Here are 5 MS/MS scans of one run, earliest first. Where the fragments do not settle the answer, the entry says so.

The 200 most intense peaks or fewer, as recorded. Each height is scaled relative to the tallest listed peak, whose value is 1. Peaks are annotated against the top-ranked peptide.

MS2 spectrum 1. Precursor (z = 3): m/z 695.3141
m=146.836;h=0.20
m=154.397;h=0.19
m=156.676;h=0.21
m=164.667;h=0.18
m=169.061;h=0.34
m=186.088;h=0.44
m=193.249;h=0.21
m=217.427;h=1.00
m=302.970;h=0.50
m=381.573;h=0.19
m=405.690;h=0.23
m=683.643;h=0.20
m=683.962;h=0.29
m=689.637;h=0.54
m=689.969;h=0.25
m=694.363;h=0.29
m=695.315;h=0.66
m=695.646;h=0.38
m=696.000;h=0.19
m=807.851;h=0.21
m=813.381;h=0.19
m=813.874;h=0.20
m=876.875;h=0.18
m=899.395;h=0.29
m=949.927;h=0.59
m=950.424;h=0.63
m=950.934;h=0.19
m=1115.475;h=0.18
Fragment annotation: b2-NH3 (169.061); b2 (186.088); p-NH3³⁺ (689.637); p-NH3³⁺ 13C (689.969); p³⁺ (695.315); p³⁺ 13C (695.646); b17²⁺ (807.851); y15²⁺ (813.381); y17²⁺ (899.395); y18²⁺ (949.927); y18²⁺ 13C (950.424); y18²⁺ 13C2 (950.934); b12 (1115.475)
ID: GQTGN(deam)SSRGPGDGGNRDHWK - 0.85
Modifications: deamidation on N5 | Calculated mass: 2082.9216 Da | Cleavages seen: 5 of 19 | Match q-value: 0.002 | Taxon: Homo sapiens | Order not fixed by the main ion series: G1-Q2, G4-N5, S6-D12, G13-D17, H18-K20

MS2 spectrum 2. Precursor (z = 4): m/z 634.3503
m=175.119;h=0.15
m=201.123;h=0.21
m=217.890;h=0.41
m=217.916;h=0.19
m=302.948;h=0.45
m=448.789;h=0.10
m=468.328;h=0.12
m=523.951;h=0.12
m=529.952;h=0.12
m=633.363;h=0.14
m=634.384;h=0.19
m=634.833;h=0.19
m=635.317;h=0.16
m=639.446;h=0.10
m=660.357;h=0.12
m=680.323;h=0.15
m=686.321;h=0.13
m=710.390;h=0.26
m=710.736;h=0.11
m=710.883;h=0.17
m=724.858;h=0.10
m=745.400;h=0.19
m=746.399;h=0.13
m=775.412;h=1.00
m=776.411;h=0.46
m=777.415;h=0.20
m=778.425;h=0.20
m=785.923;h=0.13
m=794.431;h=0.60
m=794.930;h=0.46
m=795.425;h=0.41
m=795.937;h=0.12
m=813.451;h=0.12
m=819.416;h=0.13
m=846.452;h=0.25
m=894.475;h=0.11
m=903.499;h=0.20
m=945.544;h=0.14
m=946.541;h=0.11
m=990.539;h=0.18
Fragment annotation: y1 (175.119); b2 (201.123); y15³⁺ (529.952); y6-H2O (660.357); y13²⁺ (710.390); y20³⁺ (710.736); b7 (745.400); b7 13C (746.399); y7 (775.412); y7 13C (776.411); y7 13C2 (777.415); y7 13C3 (778.425); y15-NH3²⁺ (785.923); y15²⁺ (794.431); y15²⁺ 13C (794.930); y15²⁺ 13C2 (795.425); b8 (846.452); y17²⁺ (894.475); y8 (903.499); y9 (990.539)
ID: ISDSTLKTVPATSQLSKPGTTMLR with an M+2 precursor - 0.90
Modifications: none | Calculated mass: 2531.3629 Da | Cleavages seen: 10 of 23 | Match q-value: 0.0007 | Taxon: Homo sapiens | Order not fixed by the main ion series: I1-S2, D3-S4, T5-K7, P10-A11, T12-L15, P18-L23

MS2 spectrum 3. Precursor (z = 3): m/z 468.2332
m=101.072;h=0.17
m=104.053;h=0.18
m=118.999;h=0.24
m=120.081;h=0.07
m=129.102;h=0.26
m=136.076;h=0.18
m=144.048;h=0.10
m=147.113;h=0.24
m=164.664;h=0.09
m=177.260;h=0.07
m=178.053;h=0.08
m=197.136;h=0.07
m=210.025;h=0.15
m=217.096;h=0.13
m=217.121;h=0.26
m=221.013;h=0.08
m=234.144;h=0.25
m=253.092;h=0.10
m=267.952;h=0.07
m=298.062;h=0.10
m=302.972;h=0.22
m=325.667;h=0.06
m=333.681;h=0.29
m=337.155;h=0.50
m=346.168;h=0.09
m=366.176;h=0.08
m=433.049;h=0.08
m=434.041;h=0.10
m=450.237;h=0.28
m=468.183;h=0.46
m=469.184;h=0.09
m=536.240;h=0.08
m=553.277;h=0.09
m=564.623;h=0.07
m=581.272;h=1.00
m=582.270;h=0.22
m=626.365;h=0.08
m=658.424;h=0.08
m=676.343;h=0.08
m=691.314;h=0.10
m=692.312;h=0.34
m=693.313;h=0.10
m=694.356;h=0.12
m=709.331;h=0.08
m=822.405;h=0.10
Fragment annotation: imm Q (101.072); imm M (104.053); y1-H2O (129.102); y1 (147.113); y2-NH3 (217.121); y2 (234.144); int HD (253.092); y3 (337.155); y6-H2O²⁺ (346.168); int HDI (366.176); y4 (450.237); a5 (553.277); b5 (581.272); b6-H2O (676.343); y6-H2O (691.314); y6-NH3 (692.312); y6-NH3 13C (693.313); b6 (694.356); y6 (709.331); b7 (822.405)
ID: SQHDILQMICSK - 0.99
Modifications: none | Calculated mass: 1401.6745 Da | Cleavages seen: 7 of 11 | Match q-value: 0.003 | Taxon: Homo sapiens | Order not fixed by the main ion series: S1-I5

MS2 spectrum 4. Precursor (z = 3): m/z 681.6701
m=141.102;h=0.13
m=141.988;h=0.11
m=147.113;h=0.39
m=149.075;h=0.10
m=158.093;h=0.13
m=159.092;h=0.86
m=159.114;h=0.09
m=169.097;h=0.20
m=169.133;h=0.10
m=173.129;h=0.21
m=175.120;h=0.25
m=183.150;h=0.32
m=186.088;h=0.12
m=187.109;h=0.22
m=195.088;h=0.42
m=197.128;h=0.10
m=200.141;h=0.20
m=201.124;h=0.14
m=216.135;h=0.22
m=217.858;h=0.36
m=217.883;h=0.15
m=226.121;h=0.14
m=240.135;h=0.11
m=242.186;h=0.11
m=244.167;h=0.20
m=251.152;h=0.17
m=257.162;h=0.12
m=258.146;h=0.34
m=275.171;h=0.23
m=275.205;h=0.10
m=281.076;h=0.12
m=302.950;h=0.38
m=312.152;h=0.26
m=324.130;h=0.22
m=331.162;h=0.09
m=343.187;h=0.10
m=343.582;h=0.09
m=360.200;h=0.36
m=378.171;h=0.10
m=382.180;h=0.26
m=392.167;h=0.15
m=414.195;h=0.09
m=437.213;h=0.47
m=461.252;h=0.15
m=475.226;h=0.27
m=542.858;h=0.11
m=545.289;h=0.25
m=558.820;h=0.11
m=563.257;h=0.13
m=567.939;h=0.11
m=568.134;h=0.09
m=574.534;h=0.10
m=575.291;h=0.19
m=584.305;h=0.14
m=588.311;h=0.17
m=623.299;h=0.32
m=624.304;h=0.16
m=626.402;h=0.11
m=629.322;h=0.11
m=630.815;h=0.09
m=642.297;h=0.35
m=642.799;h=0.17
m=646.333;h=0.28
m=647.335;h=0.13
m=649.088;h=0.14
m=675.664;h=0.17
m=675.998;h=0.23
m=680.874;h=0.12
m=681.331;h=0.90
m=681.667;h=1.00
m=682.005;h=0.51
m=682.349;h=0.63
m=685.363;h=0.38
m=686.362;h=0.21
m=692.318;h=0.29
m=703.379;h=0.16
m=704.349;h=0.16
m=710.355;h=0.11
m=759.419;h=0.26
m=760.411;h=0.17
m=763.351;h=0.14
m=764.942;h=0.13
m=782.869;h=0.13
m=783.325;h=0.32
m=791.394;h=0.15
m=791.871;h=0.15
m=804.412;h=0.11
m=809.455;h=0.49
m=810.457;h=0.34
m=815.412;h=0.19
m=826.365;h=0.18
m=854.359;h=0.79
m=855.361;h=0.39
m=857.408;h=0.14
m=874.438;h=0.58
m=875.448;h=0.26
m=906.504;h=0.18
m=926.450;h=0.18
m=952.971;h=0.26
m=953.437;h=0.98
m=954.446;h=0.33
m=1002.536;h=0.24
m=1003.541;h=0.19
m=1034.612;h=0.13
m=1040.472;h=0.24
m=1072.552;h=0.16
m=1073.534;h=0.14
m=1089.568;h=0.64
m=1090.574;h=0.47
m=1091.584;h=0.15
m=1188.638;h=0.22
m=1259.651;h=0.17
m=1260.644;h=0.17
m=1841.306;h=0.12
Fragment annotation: y1 (147.113); int AN-CO (158.093); imm W (159.092); int VS-CO (159.114); int VS-H2O (169.097); int AN (186.088); int VS (187.109); b2 (195.088); int SK (216.135); y2-H2O (257.162); y2-NH3 (258.146); y2 (275.171); b5²⁺ (312.152); b3 (324.130); int SKD (331.162); b6²⁺ (392.167); b4 (437.213); y3 (461.252); y9²⁺ (545.289); y4 (575.291); b5 (623.299); b5 13C (624.304); b11²⁺ (642.297); b11²⁺ 13C (642.799); y5 (646.333); y5 13C (647.335); p-NH3³⁺ (675.664); p-NH3³⁺ 13C (675.998); p³⁺ (681.331); p³⁺ 13C (681.667); p³⁺ 13C2 (682.005); y12²⁺ (710.355); y6 (759.419); b14-NH3²⁺ (782.869); b6 (783.325); a7 (826.365); b7 (854.359); b7 13C (855.361); y7-NH3 (857.408); y7 (874.438); y7 13C (875.448); y16²⁺ (952.971); b8 (953.437); b8 13C (954.446); y8 (1002.536); y8 13C (1003.541); b9 (1040.472); y9-NH3 (1072.552); y9 (1089.568); y9 13C (1090.574); y9 13C2 (1091.584); y10 (1188.638)
ID: HGELWC(cam)AVSKDIANWQK with an M+1 precursor - 0.99
Modifications: carbamidomethylation on C6 | Calculated mass: 2040.9840 Da | Cleavages seen: 16 of 16 | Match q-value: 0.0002 | Taxon: Homo sapiens | Order not fixed by the main ion series: none

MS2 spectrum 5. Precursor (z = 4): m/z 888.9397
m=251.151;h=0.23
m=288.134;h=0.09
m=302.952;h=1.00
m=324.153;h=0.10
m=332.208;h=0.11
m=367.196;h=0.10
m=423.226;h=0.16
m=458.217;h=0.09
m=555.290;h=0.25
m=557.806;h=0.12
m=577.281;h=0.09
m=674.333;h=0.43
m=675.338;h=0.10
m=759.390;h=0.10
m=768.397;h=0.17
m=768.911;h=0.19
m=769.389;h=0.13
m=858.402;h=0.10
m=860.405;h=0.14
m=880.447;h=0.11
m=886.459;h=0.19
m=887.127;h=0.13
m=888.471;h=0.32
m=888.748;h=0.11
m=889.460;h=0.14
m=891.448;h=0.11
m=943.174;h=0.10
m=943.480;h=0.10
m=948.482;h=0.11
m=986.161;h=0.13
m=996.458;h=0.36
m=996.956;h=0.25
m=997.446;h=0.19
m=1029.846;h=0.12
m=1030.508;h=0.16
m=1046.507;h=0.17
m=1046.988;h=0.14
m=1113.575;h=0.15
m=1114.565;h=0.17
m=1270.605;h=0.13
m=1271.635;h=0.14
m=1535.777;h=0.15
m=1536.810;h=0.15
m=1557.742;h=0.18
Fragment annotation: int PPEV (423.226); y5 (577.281); y6 (674.333); y6 13C (675.338); y14-H2O²⁺ (759.390); y14²⁺ (768.397); y17²⁺ (948.482); y10 (1113.575); y14 (1535.777); b15 (1557.742)
ID: INSFEEHVASTSAALPSC(cam)LPPEVPTQLPGQNMK with an M+3 precursor - 0.55; or IN(deam)SFEEHVASTSAALPSC(cam)LPPEVPTQLPGQNMK with an M+2 precursor - 0.05
A deamidated peptide is hard to tell from a heavier isotope of the unmodified one.

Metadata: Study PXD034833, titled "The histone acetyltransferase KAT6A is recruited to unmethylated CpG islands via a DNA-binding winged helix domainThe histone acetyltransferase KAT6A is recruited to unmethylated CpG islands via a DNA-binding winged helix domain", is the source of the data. The sample was sourced from Homo sapiens. Sample conditions: strain: HEK293; material: cells; extract: FLAG immunoprecipitation. Protein cleavage by trypsin. MS2 spectra: HCD, acquired on Q Exactive HF.